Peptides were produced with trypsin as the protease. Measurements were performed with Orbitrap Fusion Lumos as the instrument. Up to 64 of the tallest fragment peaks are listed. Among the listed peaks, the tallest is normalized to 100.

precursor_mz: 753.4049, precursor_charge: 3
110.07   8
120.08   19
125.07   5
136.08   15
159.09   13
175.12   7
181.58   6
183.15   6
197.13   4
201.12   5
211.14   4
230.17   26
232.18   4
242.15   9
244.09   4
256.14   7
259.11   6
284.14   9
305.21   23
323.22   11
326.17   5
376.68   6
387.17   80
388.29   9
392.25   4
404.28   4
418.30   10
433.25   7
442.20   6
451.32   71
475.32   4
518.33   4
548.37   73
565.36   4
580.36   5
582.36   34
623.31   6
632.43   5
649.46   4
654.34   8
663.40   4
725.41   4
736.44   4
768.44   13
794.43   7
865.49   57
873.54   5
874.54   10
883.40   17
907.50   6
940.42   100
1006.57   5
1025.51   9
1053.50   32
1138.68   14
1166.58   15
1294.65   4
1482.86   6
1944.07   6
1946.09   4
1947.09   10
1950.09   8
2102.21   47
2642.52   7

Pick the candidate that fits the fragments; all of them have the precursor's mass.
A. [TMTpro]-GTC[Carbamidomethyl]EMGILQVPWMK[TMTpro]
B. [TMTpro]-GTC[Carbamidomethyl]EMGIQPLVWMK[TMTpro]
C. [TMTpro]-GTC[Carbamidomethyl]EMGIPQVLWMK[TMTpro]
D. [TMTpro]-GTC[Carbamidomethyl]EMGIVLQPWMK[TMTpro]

[TMTpro]-GTC[Carbamidomethyl]EMGILQVPWMK[TMTpro], candidate A. Counting the matched b and y ions gives 11 for A, 7 for B, 7 for C and 9 for D.

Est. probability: 99%
Assignments:
159.09  Imm-W
305.21  whole tag
433.25  y4++
451.32  y1+
582.36  y2+
623.31  b3+
768.44  y3+
865.49  y4+
883.40  b5+
940.42  b6+
1025.51  a7+
1053.50  b7+
1166.58  b8+
1294.65  b9+